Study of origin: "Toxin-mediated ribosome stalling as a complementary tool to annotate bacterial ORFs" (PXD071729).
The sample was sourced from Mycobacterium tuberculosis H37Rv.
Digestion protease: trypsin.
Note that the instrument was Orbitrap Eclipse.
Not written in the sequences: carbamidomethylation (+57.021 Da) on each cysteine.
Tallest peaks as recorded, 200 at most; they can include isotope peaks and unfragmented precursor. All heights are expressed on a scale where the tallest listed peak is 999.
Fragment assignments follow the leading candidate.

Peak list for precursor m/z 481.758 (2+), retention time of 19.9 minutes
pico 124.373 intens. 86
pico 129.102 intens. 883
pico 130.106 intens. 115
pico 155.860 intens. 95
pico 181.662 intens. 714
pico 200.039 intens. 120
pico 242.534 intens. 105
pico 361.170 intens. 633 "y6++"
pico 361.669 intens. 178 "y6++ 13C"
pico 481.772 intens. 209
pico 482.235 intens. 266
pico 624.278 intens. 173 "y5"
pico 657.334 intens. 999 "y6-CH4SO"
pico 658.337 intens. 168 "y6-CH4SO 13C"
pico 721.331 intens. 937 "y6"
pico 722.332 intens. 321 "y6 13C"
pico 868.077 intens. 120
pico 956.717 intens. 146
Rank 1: KIPSSQM[Oxidation]R
Confidence in the match: probable
Modified residues: oxidation on M7
Theoretical neutral mass: 961.5015 Da
From protein: Peptidoglycan endopeptidase RipA (ripA, O53168)
Location: 411-418